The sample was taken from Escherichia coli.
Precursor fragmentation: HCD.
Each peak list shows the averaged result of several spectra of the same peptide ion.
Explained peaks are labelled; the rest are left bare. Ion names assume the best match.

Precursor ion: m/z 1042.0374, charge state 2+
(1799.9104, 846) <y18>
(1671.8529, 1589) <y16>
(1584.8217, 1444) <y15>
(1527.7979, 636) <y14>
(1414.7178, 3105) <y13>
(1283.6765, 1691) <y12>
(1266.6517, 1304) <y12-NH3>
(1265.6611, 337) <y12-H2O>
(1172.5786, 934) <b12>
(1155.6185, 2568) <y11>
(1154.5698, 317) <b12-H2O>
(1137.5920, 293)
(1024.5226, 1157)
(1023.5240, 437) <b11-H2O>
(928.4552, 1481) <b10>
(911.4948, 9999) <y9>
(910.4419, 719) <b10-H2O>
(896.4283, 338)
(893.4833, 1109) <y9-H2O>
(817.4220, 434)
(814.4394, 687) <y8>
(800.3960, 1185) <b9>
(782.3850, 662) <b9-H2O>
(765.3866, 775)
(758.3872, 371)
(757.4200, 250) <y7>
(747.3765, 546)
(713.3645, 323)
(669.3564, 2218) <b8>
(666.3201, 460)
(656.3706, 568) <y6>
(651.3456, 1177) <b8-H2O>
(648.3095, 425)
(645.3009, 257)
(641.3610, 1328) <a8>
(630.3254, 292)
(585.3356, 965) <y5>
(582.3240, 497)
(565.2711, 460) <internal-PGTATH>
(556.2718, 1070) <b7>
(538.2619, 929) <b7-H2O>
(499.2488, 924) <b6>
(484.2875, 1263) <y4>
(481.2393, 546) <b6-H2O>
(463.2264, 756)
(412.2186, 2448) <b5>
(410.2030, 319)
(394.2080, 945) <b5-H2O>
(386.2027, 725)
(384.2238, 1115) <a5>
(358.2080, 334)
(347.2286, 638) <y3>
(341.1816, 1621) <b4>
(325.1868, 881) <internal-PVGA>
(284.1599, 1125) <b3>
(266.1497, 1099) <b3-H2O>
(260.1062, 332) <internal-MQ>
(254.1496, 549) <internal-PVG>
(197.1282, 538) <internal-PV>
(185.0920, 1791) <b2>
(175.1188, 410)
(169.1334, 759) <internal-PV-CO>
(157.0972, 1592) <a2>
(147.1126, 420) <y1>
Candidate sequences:
1) SPVGASGLMQIMPGTATHTVK (prob. 0.99)
Mods: none | Chemical formula: C89H151N25O28S2 | Calculated mass: 2082.0602 Da | Bond coverage: 17 of 20 | Protein match: Soluble lytic murein transglycosylase (slt, P0AGC3) | Residues: 514-534